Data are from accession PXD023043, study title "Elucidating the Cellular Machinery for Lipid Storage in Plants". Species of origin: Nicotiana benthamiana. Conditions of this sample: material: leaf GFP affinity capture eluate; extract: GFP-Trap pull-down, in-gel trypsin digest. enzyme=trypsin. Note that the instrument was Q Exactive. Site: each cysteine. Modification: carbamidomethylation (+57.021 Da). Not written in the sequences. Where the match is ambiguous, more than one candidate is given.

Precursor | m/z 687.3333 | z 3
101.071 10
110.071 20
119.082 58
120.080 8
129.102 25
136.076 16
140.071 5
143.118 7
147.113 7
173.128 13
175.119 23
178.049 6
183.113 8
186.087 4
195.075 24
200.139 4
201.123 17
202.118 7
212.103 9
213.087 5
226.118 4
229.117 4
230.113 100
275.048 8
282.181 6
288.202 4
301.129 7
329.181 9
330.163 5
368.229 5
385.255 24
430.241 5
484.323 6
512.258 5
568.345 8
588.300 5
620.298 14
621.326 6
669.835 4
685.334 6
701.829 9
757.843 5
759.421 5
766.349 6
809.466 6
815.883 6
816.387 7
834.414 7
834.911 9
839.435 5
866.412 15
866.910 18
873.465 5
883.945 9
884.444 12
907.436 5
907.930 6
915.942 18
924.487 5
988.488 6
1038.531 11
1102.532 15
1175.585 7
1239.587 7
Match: TQVTVEYHNDNGAM[+15.9949]VPLR - high
Calculated monoisotopic mass: 2058.9793 Da
Mass error: -0.6 ppm
Share of listed intensity explained: 71%
Bond coverage: 14 of 17
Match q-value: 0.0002
Measured neutral mass: 2058.978 Da
Order not shown by the fragments: T1-Q2, G12-M14
Ions assigned:
m/z 101.071: immonium Q
m/z 110.071: immonium H
m/z 136.076: immonium Y
m/z 173.128: int(VT-CO)
m/z 175.119: y1
m/z 183.113: int(VT-H2O)
m/z 201.123: int(VT)
m/z 202.118: a2
m/z 212.103: b2-H2O
m/z 213.087: b2-NH3
m/z 229.117: int(VE)
m/z 230.113: b2
m/z 288.202: y2
m/z 301.129: int(YH)
m/z 329.181: b3
m/z 330.163: int(TVE)
m/z 368.229: y3-NH3
m/z 385.255: y3
m/z 484.323: y4
m/z 588.300: y11-CH4SO++
m/z 620.298: y11++
m/z 669.835: y12-CH4SO++
m/z 701.829: y12++
m/z 757.843: y13-NH3++
m/z 759.421: y7
m/z 766.349: y13++
m/z 809.466: y8-CH4SO
m/z 815.883: y14++
m/z 816.387: y14++ isotope
m/z 834.414: y15-CH4SO++
m/z 834.911: y15-CH4SO++ isotope
m/z 866.412: y15++
m/z 866.910: y15++ isotope
m/z 873.465: y8
m/z 883.945: y16-CH4SO++
m/z 884.444: y16-CH4SO++ isotope
m/z 907.436: y16-NH3++
m/z 915.942: y16++
m/z 924.487: y9-CH4SO
m/z 988.488: y9
m/z 1038.531: y10-CH4SO
m/z 1102.532: y10
m/z 1175.585: y11-CH4SO
m/z 1239.587: y11